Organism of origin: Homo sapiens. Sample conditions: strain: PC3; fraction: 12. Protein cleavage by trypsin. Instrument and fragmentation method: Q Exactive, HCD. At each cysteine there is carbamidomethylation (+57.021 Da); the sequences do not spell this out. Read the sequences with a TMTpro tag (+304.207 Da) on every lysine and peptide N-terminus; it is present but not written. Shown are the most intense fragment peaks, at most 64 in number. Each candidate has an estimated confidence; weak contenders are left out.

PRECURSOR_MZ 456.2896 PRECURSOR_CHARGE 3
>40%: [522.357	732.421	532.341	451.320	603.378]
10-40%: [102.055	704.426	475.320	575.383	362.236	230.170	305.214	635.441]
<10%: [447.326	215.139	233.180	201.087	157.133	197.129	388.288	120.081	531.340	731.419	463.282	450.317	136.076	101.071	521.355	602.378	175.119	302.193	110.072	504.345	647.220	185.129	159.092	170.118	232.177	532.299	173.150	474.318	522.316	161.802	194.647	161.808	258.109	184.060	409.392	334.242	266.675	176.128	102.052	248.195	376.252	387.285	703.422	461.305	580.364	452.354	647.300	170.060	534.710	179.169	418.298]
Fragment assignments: 451.320 (y1 +K); 522.357 (y2 +A); 635.441 (y3 +I); 362.236 (b1 +G); 475.320 (b2 +L); 532.341 (b3 +G); 603.378 (b4 +A); 732.421 (b5 +E); 334.242 (a1); 447.326 (a2); 504.345 (a3); 575.383 (a4); 704.426 (a5); 157.133 (IA-28 internal); 185.129 (IA internal); 201.087 (AE internal); 258.109 (GAE internal); 102.055 (E immonium); 305.214 (tag ion)
Peptide: GLGAEIAK [99%]
Modifications: only the fixed ones
Calculated mass: 1365.8477 Da
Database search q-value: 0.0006
From protein: SUMO-activating enzyme subunit 1 (SAE1, Q9UBE0)
Residues: 46-53
Observed mass: 1365.847 Da
Order not shown by the fragments: none